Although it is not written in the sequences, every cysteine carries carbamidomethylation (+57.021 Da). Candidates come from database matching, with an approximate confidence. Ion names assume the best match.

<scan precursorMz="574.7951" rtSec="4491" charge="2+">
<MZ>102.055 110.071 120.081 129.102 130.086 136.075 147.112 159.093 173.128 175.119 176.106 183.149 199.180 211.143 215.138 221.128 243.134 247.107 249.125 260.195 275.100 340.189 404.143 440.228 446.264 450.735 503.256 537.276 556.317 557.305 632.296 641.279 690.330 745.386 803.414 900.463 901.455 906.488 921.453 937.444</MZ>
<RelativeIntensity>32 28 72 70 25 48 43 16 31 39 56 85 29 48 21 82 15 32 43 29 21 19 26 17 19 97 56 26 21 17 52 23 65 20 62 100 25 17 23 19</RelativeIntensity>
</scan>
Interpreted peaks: 102.055 is imm(E); 120.081 is imm(F); 129.102 is y(1)-H2O; 130.086 is y(1)-NH3; 147.112 is y(1); 183.149 is internal PL-CO; 211.143 is internal PL; 215.138 is internal LE-CO; 221.128 is a(2); 243.134 is internal LE; 249.125 is b(2); 260.195 is y(2); 340.189 is internal PLE; 446.264 is y(4); 450.735 is y(8)++; 641.279 is internal PLEDGE; 690.330 is y(6); 803.414 is y(7); 900.463 is y(8)
First choice: FTPLEDGELK
Certainty: 0.99
Runners-up: nothing close
Modified residues: none | Molecular formula: C52H81N11O18 | Monoisotopic mass: 1147.5761 Da | Bonds covered: 6 of 9 | Source protein: CAAX prenyl protease (STE24, A0A1D8PL01) | Protein positions: 228-237 | Protein's organism: Candida albicans | Residues whose order the peaks leave open: F1-T2, E5-D6, G7-E8

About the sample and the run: Digested with trypsin. Fragmentation technique: HCD.